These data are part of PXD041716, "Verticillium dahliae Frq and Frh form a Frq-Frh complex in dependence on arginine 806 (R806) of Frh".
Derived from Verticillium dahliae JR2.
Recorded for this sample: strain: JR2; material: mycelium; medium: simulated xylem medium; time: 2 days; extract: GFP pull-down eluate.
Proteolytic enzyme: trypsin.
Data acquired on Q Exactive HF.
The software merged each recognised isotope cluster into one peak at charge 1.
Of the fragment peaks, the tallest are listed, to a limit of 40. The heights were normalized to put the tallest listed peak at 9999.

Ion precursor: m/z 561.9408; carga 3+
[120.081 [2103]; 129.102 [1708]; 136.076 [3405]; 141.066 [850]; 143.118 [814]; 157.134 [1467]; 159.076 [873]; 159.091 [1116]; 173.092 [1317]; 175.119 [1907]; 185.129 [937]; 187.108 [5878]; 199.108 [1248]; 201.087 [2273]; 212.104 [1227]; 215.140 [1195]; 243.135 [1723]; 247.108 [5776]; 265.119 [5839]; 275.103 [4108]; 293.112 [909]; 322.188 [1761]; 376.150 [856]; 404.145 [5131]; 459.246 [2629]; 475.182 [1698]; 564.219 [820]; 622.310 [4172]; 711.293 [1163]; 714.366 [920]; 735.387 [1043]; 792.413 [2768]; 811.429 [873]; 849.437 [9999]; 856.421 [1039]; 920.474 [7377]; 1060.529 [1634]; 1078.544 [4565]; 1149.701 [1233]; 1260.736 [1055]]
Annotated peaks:
175.119	y_1
322.188	y_2
459.246	y_3
622.310	y_4
735.387	y_5
792.413	y_6
849.437	y_7
920.474	y_8
1078.544	y_10
293.112	b_2
1060.529	y_10-H2O
275.103	b_2-H2O
404.145	b_3-H2O
475.182	b_4-H2O
265.119	a_2
141.066	int. GT-H2O
157.134	int. AL-CO
159.076	int. GT
173.092	int. TA
185.129	int. AL
201.087	int. EA
120.081	F immonium
136.076	Y immonium
Match: EYEALGTAGGLYHFR
Certainty: 99%
PTMs: none
Molecular formula: C77H110N20O23
Explained intensity: 71%
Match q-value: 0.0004